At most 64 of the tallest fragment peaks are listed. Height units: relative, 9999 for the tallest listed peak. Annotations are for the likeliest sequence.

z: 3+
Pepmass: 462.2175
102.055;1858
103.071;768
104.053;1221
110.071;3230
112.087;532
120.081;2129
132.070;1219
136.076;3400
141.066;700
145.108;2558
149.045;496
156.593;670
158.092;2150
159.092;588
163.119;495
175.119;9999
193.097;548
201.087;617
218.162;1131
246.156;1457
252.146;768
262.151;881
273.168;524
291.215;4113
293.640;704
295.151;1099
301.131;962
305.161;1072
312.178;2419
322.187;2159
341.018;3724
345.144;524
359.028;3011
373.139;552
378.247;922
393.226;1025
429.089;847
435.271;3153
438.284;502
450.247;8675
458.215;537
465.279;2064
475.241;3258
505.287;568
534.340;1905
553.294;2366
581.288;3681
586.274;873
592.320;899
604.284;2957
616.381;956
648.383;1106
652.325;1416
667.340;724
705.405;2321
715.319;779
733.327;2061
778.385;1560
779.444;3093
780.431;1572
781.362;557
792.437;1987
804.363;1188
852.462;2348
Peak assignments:
y1 175.12
y2 312.18
y2^2 156.59
y3 475.24
y4 604.28
y5 733.33
y6 804.36
b1 246.16
b2 393.23
b3 450.25
b4 581.29
b5 652.33
b6 781.36
y1-NH3 158.09
y2-NH3 295.15
y3-NH3 458.22
y4-H2O 586.27
y4-H2O^2 293.64
y5-H2O 715.32
a1 218.16
a4 553.29
int. AE 201.09
int. YH 301.13
Imm-E 102.06
Imm-M 104.05
Imm-H 110.07
Imm-R-NH3 112.09
Imm-F 120.08
Imm-Y 136.08
whole tag 145.11
Interpretation: (+144.10)-TFGMAEEYHR - 99%
Calculated mass: 1383.6363 Da
Cleavages seen: 9 of 9
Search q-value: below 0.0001
Protein match: Nuclear pore complex protein Nup93 (Nup93, Q8BJ71)
Position in protein: 121-130
Taxon: Mus musculus
Neutral mass: 1383.631 Da
Order not shown by the fragments: none

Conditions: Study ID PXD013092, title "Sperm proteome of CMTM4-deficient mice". Sample source (organism): Mus musculus. The sample: material: sperm; itraq mix: Cmtm4 knockout and wild type. Digestion: trypsin. Spectra were acquired on Q Exactive.